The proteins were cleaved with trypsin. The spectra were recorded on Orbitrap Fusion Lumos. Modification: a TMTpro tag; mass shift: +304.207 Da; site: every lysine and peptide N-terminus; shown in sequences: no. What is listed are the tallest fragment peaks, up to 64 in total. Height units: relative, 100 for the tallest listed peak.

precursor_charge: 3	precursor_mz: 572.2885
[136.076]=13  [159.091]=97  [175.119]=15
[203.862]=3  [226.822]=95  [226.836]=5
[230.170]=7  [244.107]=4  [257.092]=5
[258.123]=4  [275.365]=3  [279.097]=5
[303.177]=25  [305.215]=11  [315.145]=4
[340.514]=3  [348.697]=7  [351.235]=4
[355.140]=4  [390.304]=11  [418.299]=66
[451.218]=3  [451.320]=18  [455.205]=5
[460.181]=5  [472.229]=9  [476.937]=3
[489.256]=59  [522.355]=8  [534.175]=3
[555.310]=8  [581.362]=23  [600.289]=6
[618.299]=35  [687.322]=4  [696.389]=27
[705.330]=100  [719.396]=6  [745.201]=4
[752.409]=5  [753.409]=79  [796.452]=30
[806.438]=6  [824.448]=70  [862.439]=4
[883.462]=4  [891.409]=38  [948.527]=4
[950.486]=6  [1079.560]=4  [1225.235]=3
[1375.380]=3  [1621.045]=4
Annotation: y1 175.119, y3 303.177, y4 489.256, y5 618.299, y6 705.330, y7 891.409, b1 418.299, b2 581.362, b3 696.389, b4 753.409, b5 824.448, y4-17 472.229, y5-18 600.289, y6-18 687.322, b5-18 806.438, a1 390.304, a5 796.452, int WG 244.107, int AW 258.123, int YD 279.097, int GAW 315.145, int SEWG 460.181, immonium Y 136.076, immonium W 159.091, cleaved tag 305.215
Candidate: LYDGAWSEWGAR, 0.99
Modifications: only the fixed ones
Formula: C73[13C]7H112N18[15N]2O22
Calculated mass: 1713.8436 Da
Precursor error: +0.1 ppm
Share of listed intensity explained: 76%
Backbone bonds with an ion: 10 of 11
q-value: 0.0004
Residues the ladder does not order: G10-A11